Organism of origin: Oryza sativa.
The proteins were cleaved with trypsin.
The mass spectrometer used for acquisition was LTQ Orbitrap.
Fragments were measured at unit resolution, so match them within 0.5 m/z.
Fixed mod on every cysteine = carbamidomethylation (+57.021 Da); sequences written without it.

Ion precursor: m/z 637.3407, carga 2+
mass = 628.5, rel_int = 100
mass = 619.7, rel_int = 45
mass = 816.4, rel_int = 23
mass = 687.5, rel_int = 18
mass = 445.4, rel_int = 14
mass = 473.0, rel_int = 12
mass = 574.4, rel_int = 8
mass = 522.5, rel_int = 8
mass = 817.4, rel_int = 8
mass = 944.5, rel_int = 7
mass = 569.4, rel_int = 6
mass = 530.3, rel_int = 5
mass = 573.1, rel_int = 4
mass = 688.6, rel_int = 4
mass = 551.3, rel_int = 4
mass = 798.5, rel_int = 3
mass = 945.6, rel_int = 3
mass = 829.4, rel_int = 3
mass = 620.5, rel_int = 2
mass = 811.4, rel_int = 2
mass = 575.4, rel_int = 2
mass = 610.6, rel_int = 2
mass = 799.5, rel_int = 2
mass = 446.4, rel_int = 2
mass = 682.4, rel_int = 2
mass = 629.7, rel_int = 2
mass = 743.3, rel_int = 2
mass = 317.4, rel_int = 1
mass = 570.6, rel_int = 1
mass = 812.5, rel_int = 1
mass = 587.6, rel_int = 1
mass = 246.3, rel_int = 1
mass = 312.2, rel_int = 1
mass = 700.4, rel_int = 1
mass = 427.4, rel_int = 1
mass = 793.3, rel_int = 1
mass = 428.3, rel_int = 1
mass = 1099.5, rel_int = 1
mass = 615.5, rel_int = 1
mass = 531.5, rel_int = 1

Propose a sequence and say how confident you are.
ETVKELEQAAR - confident, 99%

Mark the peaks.
445.4 → y4
446.4 → y4 iso1
473.0 → y8²⁺
522.5 → y9²⁺
569.4 → b5-H2O
573.1 → y10²⁺
574.4 → y5
575.4 → y5 iso1
628.5 → p-H2O²⁺
687.5 → y6
688.6 → y6 iso1
700.4 → b6
798.5 → y7-H2O
816.4 → y7
817.4 → y7 iso1
829.4 → b7
944.5 → y8
945.6 → y8 iso1

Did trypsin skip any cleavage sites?
Missed after K4; count 1.

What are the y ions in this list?
y4, y5, y6, y7, y8, y9 and y10.